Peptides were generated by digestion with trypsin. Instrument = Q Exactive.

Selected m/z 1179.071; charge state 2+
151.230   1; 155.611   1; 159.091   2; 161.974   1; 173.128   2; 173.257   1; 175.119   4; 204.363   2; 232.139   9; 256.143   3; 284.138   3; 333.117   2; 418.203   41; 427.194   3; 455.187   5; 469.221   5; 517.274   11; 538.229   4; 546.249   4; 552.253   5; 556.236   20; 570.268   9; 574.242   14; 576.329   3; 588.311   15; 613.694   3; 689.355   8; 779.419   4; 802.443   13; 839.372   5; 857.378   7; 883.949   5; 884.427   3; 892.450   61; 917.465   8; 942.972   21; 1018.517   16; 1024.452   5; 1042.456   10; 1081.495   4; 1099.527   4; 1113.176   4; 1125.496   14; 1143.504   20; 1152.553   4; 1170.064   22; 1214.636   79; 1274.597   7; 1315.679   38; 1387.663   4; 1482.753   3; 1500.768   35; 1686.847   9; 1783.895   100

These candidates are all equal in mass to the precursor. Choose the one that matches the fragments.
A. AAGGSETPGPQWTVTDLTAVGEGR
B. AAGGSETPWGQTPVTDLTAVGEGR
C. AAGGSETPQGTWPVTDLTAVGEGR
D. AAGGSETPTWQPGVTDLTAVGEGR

Option B.

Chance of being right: 0.99
What each peak is: 1783.895 -> y17; 1214.636 -> y12; 892.450 -> y17^2+; 418.203 -> y4; 1315.679 -> y13; 1500.768 -> y15; 1170.064 -> prec-18^2+; 942.972 -> y18^2+; 1143.504 -> b12; 556.236 -> b7-18; 1018.517 -> y10; 588.311 -> y6; 574.242 -> b7; 1125.496 -> b12-18; 802.443 -> y8; 517.274 -> y5; 1042.456 -> b11; 232.139 -> y2; 570.268 -> PWGQT internal; 1686.847 -> y16; 689.355 -> y7; 917.465 -> y9; 857.378 -> b9; 1024.452 -> b11-18; 883.949 -> y17-17^2+; 839.372 -> b9-18; 455.187 -> b6-18; 469.221 -> PWGQ internal; 546.249 -> a7; 175.119 -> y1; 1099.527 -> y22-17^2+; 1482.753 -> y15-18; 284.138 -> PW internal; 256.143 -> PW-28 internal; 159.091 -> imm(W)